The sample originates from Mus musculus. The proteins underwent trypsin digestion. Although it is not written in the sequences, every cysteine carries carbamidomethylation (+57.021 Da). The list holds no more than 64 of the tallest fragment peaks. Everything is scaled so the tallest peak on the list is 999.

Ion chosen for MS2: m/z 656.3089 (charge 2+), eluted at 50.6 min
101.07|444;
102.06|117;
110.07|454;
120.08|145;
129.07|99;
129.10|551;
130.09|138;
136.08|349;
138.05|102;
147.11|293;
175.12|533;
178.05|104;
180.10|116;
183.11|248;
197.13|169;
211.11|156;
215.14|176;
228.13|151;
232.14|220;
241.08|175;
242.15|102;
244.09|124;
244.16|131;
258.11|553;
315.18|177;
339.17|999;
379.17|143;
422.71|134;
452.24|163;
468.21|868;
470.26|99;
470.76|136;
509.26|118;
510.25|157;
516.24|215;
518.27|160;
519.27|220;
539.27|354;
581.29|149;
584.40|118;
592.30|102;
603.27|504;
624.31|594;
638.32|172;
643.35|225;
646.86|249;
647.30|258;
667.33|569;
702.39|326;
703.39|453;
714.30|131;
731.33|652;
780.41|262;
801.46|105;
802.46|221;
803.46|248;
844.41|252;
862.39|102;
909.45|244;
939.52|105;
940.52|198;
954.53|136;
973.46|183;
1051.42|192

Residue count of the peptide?
11 residues.

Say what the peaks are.
y1 at 175.12 | y2 at 232.14 | y3 at 379.17 | y4 at 516.24 | y5 at 603.27 | y6 at 731.33 | y7 at 844.41 | y7 2+ at 422.71 | y8 at 973.46 | b2 at 211.11 | b3 at 339.17 | b4 at 468.21 | b5 at 581.29 | y3-CH4SO at 315.18 | y4-CH4SO at 452.24 | y5-CH4SO at 539.27 | y6-CH4SO at 667.33 | y6-NH3 at 714.30 | y7-CH4SO at 780.41 | y8-CH4SO at 909.45 | a2 at 183.11 | precursor-CH4SO 2+ at 624.31 | precursor-H2O 2+ at 647.30 | int(VQEI) at 470.26 | immonium Q at 101.07 | immonium E at 102.06 | immonium H at 110.07

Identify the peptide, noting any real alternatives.
[Gln->pyro-Glu]-QVQEIQSHM[Oxidation]GR (confidence 99%)